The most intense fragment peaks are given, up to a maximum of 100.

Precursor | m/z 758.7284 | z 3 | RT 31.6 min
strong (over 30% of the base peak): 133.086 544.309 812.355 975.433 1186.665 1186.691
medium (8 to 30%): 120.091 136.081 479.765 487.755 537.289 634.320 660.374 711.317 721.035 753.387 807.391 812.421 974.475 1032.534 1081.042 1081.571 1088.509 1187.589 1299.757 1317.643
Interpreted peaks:
- y6, 711.32
- y7, 812.36
- y8, 975.43
- y9, 1088.51
- y10, 1187.59
- y18^2, 1032.53
- y19^2, 1081.04
- y19^3, 721.04
- b9^2, 479.77
- b10^2, 544.31
- b11, 1186.67
- b12, 1299.76
Putative IDs:
- IPGLVNHNLEVLYTEYSANK	strong, 90%
Formula: C103H160N26O32 | Error: -2.6 ppm | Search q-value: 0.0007 | Taxon: Opisthorchis viverrini | Observed mass: 2273.163 Da | Residues whose order the peaks leave open: G3-L9, E15-K20

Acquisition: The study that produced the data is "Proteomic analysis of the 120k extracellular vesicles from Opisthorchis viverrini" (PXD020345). Sample organism: Opisthorchis viverrini. Experimental condition: material: 120k extracellular vesicles from adult worm excretory/secretory products; medium: RPMI 1640 with 1% glucose; extract: intravesicular cargo proteins (sonication release); fraction: gel slice 2. Proteolytic enzyme: trypsin. The experiment used TripleTOF 6600 as its mass spectrometer.